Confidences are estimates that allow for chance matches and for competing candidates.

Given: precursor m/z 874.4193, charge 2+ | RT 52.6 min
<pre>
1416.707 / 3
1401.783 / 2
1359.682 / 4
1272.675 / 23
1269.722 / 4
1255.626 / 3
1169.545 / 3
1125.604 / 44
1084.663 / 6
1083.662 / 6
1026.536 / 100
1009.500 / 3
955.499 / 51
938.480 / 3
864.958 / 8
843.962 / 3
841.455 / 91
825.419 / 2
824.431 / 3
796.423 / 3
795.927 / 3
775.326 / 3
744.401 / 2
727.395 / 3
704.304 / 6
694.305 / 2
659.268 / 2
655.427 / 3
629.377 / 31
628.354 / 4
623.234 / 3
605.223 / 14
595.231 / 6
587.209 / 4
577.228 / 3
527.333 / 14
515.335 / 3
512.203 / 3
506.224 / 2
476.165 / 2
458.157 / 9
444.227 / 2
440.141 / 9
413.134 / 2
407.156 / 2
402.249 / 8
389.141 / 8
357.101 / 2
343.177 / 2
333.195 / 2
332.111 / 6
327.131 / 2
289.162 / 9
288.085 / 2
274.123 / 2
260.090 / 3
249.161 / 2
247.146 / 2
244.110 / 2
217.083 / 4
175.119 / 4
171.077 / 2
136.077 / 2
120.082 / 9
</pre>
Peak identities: 120.082 [Imm-F]; 175.119 [y1]; 217.083 [b2]; 247.146 [internal FV]; 260.090 [internal DGS]; 288.085 [internal DDG]; 289.162 [y2]; 327.131 [internal NPD]; 332.111 [b3]; 402.249 [y3]; 407.156 [internal DGSF]; 458.157 [b5-H2O]; 476.165 [b5]; 515.335 [y4]; 605.223 [b6-H2O]; 623.234 [b6]; 629.377 [y5]; 744.401 [y6]; 775.326 [b8-H2O]; 824.431 [y7-NH3]; 841.455 [y7]; 938.480 [y8-NH3]; 955.499 [y8]; 1009.500 [y9-NH3]; 1026.536 [y9]; 1125.604 [y10]; 1272.675 [y11]
Rank 1: TDDGSFVANPDNLINR, probability 99%
Formula: C73H114N22O28 | Precursor error: +3.9 ppm | Share of listed intensity explained: 76% | Bond coverage: 13 of 15 | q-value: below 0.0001 | Species: Brucella abortus | Precursor neutral mass: 1746.824 Da | Order not fixed by the main ion series: T1-D2, G4-S5

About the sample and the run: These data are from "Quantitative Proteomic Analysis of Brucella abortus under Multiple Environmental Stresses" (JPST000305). The sample analysed here came from Brucella abortus. Conditions of this sample: strain: 104-M; material: cells. The peptides result from digestion with trypsin. Tandem mass spectra were obtained on Q Exactive.